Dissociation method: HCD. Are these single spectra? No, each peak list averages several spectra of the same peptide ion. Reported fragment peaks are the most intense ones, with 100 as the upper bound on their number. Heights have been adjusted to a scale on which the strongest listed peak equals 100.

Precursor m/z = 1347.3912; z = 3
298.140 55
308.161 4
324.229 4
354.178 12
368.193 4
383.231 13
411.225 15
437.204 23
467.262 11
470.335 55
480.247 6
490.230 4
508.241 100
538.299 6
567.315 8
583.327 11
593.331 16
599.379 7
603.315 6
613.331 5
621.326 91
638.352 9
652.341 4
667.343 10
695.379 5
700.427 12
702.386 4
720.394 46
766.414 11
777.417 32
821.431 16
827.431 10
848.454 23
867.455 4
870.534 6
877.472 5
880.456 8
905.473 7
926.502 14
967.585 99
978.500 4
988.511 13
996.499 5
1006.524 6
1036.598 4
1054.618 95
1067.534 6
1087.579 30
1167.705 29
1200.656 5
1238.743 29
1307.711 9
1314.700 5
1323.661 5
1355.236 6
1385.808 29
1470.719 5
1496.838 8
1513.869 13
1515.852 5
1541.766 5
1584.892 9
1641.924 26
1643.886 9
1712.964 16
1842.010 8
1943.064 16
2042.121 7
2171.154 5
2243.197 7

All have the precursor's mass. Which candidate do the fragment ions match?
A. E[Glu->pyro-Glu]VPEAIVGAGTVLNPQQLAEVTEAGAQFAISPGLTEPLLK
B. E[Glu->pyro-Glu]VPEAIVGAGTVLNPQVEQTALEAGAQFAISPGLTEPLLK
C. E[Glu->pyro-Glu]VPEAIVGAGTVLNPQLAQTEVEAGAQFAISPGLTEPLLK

Option A. Tally of matched b and y ions: 26 for A, 23 for B and 24 for C.

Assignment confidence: 99%
Fragment annotation: 508.241 = b5, 967.585 = y9, 1054.618 = y10, 621.326 = b6, 470.335 = y4, 298.140 = int. PEA, 720.394 = b7, 777.417 = b8, 1087.579 = b12-H2O, 1238.743 = y12, 1167.705 = y11, 1385.808 = y13, 1641.924 = y16, 437.204 = b4, 848.454 = b9, 1943.064 = y19, 1712.964 = y17, 593.331 = a6, 411.225 = int. PEAI, 1513.869 = y14, 988.511 = b11-H2O, 700.427 = y6, 354.178 = int. PQQ, 467.262 = int. PQQL, 667.343 = int. PQQLAE, 1584.892 = y15, 1842.010 = y18, 567.315 = int. PEAIVG, 1496.838 = y14-NH3, 599.379 = y5, 2042.121 = y20, 905.473 = b10, 1006.524 = b11, 538.299 = int. PQQLA, 480.247 = a5, 603.315 = b6-H2O, 870.534 = y8, 1314.700 = b14-H2O, 2171.154 = y21, 1200.656 = b13-H2O, 877.472 = a10, 324.229 = int. PLL, 1036.598 = y10-H2O, 490.230 = b5-H2O, 702.386 = b7-H2O, 308.161 = b3